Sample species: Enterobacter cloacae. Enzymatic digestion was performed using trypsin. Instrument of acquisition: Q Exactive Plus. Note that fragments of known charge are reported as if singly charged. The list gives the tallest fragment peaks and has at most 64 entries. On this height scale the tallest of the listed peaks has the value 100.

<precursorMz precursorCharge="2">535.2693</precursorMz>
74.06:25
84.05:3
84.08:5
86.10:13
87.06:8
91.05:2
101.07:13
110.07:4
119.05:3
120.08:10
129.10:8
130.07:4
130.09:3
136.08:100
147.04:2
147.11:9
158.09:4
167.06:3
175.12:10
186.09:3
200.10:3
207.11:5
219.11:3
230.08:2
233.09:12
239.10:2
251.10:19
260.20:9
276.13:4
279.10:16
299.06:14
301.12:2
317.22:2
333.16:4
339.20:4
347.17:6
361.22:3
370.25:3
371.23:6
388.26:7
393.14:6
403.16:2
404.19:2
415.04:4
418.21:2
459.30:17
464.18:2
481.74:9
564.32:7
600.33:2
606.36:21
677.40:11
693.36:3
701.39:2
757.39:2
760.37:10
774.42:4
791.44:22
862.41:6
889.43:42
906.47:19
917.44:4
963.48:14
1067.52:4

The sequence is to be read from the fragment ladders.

The 2+ precursor ion, m/z 535.2693, has neutral mass 1068.524 Da.

y fragments, read from the C-terminus, starting with one water and one proton (19.018):
y1 147.11: +128.09 = K
y2 260.20: +113.09 = L/I
y3 388.26: +128.06 = Q
y4 459.30: +71.04 = A
y5 606.36: +147.06 = F
y6 677.40: +71.04 = A
y7 791.44: +114.04 = N
y8 906.47: +115.03 = D
From the end of the y ladder to the whole peptide (MH+): 163.06 = Y

We read the b series from the N-terminus, starting from a proton (1.007):
b2 279.10: +278.09 = a gap that fits D + Y, or F + M, or M + M(+15.99) (order open)
b3 393.14: +114.04 = N
b4 464.18: +71.04 = A

Matched peptide: YDNAFAQLK. Calculated mass: 1068.524 Da. Telling L from I takes more than these masses.

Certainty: near certain, 99%
Interpreted peaks: imm(Q-17) (84.05) | imm(K-17) (84.08) | imm(L/I) (86.10) | imm(N) (87.06) | imm(Q) (101.07) | imm(F) (120.08) | y1-18 (129.10) | y1-17 (130.09) | imm(Y) (136.08) | y1 (147.11) | int NA-28 (158.09) | int NA (186.09) | int AQ (200.10) | int AF (219.11) | int DN (230.08) | a2 (251.10) | y2 (260.20) | b2 (279.10) | int DNA (301.12) | int NAF (333.16) | y6(2+) (339.20) | int FAQ (347.17) | y3-18 (370.25) | y3-17 (371.23) | y3 (388.26) | b3 (393.14) | int NAFA (404.19) | int AFAQ (418.21) | y4 (459.30) | b4 (464.18) | y5 (606.36) | y6 (677.40) | y7-17 (774.42) | y7 (791.44) | y8 (906.47)